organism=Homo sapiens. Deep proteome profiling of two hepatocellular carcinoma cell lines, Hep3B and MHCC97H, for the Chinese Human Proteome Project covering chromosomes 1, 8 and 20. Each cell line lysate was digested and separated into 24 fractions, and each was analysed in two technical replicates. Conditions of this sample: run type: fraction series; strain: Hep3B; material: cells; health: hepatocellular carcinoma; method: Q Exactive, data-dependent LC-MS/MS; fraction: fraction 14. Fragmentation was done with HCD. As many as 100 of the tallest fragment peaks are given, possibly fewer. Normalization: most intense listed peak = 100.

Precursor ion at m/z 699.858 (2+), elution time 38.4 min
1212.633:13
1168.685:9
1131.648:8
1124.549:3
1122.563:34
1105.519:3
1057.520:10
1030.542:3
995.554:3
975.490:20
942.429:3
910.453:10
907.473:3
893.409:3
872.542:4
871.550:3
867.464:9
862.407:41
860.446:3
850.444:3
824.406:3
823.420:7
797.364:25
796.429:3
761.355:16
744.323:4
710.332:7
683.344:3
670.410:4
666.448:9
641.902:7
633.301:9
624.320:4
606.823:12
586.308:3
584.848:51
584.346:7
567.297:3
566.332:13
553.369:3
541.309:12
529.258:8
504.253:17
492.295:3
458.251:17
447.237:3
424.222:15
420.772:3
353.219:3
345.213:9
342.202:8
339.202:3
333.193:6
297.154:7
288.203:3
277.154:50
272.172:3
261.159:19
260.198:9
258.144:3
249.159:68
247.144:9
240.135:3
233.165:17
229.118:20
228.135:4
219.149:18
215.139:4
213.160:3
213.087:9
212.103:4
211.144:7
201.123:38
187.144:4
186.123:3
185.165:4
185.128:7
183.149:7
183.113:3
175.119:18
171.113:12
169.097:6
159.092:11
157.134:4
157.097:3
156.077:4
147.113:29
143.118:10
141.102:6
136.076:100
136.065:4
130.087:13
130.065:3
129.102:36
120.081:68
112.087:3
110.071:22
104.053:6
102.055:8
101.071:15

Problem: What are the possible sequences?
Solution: {"YLFLTQEGNWK": "99%"}

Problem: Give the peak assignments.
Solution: [(101.071, "Imm-Q"), (102.055, "Imm-E"), (120.081, "Imm-F"), (129.102, "y1-H2O"), (130.087, "y1-NH3"), (136.076, "Imm-Y"), (147.113, "y1"), (159.092, "Imm-W"), (187.144, "int LT-CO"), (215.139, "int LT"), (233.165, "int LF-CO"), (249.159, "a2"), (261.159, "int LF"), (277.154, "b2"), (333.193, "y2"), (424.222, "b3"), (447.237, "y3"), (504.253, "y4"), (633.301, "y5"), (744.323, "y6-NH3"), (761.355, "y6"), (862.407, "y7"), (975.490, "y8"), (1105.519, "y9-NH3"), (1122.563, "y9")]

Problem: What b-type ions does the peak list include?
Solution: b2 and b3.